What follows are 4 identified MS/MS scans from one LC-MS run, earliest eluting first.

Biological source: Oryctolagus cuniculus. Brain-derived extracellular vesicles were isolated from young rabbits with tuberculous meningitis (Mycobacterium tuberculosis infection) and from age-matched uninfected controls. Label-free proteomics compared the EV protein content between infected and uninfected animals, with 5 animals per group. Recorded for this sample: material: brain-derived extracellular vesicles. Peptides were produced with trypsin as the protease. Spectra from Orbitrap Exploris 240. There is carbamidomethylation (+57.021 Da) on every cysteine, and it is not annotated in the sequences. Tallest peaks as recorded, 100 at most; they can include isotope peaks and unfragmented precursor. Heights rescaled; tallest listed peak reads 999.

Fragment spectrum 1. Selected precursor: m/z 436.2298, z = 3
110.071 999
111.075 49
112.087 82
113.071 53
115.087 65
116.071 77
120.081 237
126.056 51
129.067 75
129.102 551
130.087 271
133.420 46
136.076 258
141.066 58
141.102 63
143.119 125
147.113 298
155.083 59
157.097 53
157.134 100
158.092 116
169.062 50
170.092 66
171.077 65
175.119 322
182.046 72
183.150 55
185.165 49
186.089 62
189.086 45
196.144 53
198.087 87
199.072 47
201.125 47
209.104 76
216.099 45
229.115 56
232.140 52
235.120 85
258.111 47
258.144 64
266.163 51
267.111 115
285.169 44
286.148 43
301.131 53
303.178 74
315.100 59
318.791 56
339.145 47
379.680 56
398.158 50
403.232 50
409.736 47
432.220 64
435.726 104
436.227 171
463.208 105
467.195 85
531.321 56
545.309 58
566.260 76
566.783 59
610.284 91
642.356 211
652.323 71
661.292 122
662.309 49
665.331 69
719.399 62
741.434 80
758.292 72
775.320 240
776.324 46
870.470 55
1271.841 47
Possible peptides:
* VAEHEVPLQER: 98%
Elemental formula: C56H91N17O19
Bond coverage: 6 of 10
Order taken from the database: V1-H4, Q9-E10
Marked peaks:
110.071	immonium H
175.119	y1+
642.356	y5+
143.119	a2+
158.092	y1-NH3+
112.087	immonium R-NH3
741.434	y6+
566.260	b5+
665.331	b6+
432.220	y3+
566.783	b10++
545.309	y4+
870.470	y7+
111.075	immonium H isotope
286.148	y2-H2O+

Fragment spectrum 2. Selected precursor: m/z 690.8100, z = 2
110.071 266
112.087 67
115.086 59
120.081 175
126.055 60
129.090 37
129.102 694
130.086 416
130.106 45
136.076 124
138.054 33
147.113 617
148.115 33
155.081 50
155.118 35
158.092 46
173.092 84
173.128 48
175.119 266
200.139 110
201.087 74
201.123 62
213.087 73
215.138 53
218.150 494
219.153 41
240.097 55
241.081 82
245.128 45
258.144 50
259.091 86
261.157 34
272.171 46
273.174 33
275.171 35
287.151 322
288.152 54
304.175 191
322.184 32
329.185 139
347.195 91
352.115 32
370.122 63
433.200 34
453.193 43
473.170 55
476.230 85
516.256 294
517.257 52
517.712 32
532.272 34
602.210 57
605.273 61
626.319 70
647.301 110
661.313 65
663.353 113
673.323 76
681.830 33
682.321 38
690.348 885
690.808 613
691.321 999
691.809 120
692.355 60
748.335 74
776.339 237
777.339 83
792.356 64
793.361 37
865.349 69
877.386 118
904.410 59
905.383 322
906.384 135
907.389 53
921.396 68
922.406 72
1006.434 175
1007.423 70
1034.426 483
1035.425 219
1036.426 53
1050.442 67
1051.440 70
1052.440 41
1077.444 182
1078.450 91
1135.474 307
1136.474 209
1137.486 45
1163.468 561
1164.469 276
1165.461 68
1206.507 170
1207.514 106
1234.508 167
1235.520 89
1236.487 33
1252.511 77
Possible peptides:
* DEASGSSVTAEEAK: 90%
Elemental formula: C54H89N15O27
Bond coverage: 4 of 13
Order taken from the database: D1-A10
Marked peaks:
129.102	y1-H2O+
147.113	y1+
690.808	prec++
1163.468	b12+
218.150	y2+
1034.426	b11+
130.086	y1-NH3+
905.383	b10+
1135.474	a12+
1164.469	b12+ isotope
1035.425	b11+ isotope
1136.474	a12+ isotope
1006.434	a11+
1206.507	a13+
1234.508	b13+
329.185	y3-H2O+
906.384	b10+ isotope
877.386	a10+
200.139	y2-H2O+
1207.514	a13+ isotope
347.195	y3+
1235.520	b13+ isotope
476.230	y4+
201.123	y2-NH3+
907.389	b10+ 2nd isotope
1036.426	b11+ 2nd isotope
1137.486	a12+ 2nd isotope
130.106	y1-H2O+ isotope
219.153	y2+ isotope
148.115	y1+ isotope

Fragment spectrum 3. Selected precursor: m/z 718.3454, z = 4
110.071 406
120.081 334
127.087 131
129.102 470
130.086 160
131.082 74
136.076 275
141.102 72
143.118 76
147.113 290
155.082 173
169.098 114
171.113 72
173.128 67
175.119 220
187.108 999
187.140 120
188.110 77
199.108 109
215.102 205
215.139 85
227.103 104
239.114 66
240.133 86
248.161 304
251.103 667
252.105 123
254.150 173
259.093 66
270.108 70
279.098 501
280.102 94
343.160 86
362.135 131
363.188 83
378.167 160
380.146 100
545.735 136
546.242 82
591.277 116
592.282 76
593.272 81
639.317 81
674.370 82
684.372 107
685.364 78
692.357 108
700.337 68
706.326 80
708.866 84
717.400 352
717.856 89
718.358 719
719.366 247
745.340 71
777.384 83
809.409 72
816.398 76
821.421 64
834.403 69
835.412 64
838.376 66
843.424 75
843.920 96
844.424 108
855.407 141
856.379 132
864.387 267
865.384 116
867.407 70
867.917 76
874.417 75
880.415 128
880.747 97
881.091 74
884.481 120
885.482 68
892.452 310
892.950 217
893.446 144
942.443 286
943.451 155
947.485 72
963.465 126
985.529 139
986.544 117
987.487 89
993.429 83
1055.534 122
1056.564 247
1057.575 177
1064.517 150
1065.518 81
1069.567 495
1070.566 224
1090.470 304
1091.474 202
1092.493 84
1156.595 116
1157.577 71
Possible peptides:
* DVQGTEEEKAPPALFGHTVGDSLEDTK: 99%
Elemental formula: C123H192N32O47
Bond coverage: 11 of 26
Order taken from the database: D1-V2, G4-A10, P12-H17, G20-D21, S22-E24
Marked peaks:
187.108	a2+
129.102	y1-H2O+
110.071	immonium H
120.081	immonium F
892.452	y17++
248.161	y2+
147.113	y1+
864.387	y8+
892.950	y17++ isotope
215.102	b2+
130.086	y1-NH3+
1064.517	y10+
893.446	y17++ 2nd isotope
963.465	y9+
865.384	y8+ isotope
844.424	y16++ isotope
692.357	y6+
843.920	y16++
343.160	b3+
363.188	y3+
1065.518	y10+ isotope
188.110	a2+ isotope
843.424	y24+++

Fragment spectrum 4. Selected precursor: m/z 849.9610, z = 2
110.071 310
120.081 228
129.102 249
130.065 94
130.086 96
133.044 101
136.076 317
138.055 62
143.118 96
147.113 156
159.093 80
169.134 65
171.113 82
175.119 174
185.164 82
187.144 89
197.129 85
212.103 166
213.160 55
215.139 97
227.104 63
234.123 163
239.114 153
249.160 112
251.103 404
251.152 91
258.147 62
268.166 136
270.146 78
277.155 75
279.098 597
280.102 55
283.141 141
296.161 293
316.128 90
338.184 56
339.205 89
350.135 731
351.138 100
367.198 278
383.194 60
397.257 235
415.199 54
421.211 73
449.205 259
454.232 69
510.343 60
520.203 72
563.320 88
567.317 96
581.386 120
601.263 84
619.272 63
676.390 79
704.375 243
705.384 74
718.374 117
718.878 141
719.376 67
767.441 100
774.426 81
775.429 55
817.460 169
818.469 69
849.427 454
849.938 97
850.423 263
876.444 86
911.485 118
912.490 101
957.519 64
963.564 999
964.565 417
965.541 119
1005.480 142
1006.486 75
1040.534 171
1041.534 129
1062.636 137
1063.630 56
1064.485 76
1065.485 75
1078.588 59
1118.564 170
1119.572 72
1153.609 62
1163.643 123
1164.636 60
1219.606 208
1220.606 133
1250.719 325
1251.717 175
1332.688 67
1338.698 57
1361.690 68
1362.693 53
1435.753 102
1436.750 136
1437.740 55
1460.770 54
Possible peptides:
* DYAVSTVPVADALHLK: 99%
Elemental formula: C77H123N19O24
Bond coverage: 10 of 15
Order taken from the database: D1-Y2, S5-T6, P8-V9, A10-D11, H14-L15
Marked peaks:
963.564	y9+
350.135	b3+
279.098	b2+
964.565	y9+ isotope
251.103	a2+
1250.719	y12+
136.076	immonium Y
110.071	immonium H
449.205	b4+
129.102	y1-H2O+
397.257	y3+
1251.717	y12+ isotope
147.113	y1+
1062.636	y10+
268.166	int. PVA
581.386	y5+
351.138	b3+ isotope
767.441	y7+
130.086	y1-NH3+
567.317	int. PVADAL
421.211	a4+
454.232	int. PVADA
619.272	b6-H2O+
258.147	int. AVS
383.194	int. PVAD
510.343	y4+
280.102	b2+ isotope